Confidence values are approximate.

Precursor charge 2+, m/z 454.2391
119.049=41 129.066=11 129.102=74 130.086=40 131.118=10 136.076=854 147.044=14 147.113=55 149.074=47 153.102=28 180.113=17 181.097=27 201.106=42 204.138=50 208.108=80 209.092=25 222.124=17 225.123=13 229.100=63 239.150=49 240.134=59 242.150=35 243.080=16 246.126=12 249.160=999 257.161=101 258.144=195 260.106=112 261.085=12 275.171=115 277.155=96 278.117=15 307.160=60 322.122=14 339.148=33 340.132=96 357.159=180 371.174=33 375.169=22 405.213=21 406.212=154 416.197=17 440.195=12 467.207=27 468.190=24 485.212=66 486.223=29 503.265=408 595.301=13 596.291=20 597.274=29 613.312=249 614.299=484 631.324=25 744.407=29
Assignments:
- y1, 147.113
- y2, 275.171
- y3, 406.212
- y4, 503.265
- y5, 631.324
- y6, 744.407
- b2, 277.155
- b3, 405.213
- y1-H2O, 129.102
- y1-NH3, 130.086
- y2-H2O, 257.161
- y2-NH3, 258.144
- y5-NH3, 614.299
- a2, 249.160
- int(PM-CO), 201.106
- int(PM), 229.100
- int(IQ), 242.150
- int(MQ), 260.106
- int(QPM), 357.159
- immonium Y, 136.076
Proposed sequence: YIQPMQK
Match confidence: 0.99
Molecular formula: C41H66N10O11S
Calculated mass: 906.4633 Da
Precursor mass error: +0.4 ppm
Share of listed intensity explained: 76%
Bond coverage: 6 of 6
Source protein: Collagen alpha-2(VIII) chain (COL8A2, P25067)
Residues: 43-49
Taxon: Homo sapiens
Precursor neutral mass: 906.464 Da
Order not shown by the fragments: none

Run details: The sample was taken from Homo sapiens. Digestion of the proteins employed trypsin. The peptide ions were fragmented by HCD.